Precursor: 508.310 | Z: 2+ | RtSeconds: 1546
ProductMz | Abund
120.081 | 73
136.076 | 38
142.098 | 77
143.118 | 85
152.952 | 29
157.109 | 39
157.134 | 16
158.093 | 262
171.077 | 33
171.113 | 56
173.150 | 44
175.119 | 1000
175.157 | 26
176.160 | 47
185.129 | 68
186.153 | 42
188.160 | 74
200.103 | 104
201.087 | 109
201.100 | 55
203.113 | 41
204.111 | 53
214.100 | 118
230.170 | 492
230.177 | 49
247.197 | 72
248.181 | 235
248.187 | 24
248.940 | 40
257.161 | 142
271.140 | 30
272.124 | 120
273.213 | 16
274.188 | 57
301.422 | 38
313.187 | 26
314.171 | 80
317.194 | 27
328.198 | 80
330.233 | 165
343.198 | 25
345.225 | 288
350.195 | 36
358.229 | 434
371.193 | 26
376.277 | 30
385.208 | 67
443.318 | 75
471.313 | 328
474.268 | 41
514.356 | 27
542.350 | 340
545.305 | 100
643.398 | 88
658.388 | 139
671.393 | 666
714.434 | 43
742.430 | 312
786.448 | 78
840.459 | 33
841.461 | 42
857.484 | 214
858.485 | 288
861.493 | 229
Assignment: (+229.16)-QIAEAVR (confidence 50%) or (+229.16)-QLAEAVR (confidence 50%)
These differ only by I and L, which have the same mass.
Measured neutral mass: 1014.605 Da
Matched peaks, assuming the first: 143.118 is int(AV-CO), 157.109 is y(1)-H2O, 157.134 is int(IA-CO), 158.093 is y(1)-NH3, 171.113 is int(AV), 175.119 is y(1), 185.129 is int(IA), 201.087 is int(AE), 230.170 is cleaved tag, 257.161 is y(2)-NH3, 272.124 is int(AEA), 274.188 is y(2), 314.171 is int(IAE), 328.198 is y(3)-NH3, 330.233 is a(1), 345.225 is y(3), 358.229 is b(1), 371.193 is int(AEAV), 385.208 is int(IAEA), 443.318 is a(2), 471.313 is b(2), 474.268 is y(4), 514.356 is a(3), 542.350 is b(3), 545.305 is y(5), 643.398 is a(4), 658.388 is y(6), 671.393 is b(4), 714.434 is a(5), 742.430 is b(5)

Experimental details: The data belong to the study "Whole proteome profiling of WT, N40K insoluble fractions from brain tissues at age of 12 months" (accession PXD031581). The material is from Mus musculus. Experimental condition: run type: fraction series; material: hippocampus; time: 12 months of age; extract: RIPA-insoluble fraction (8 M urea, 2% SDS); tmt mix: wild type and N40K transgenic; fraction: 35. The protease used was trypsin. MS/MS on Q Exactive HF, fragmentation by HCD.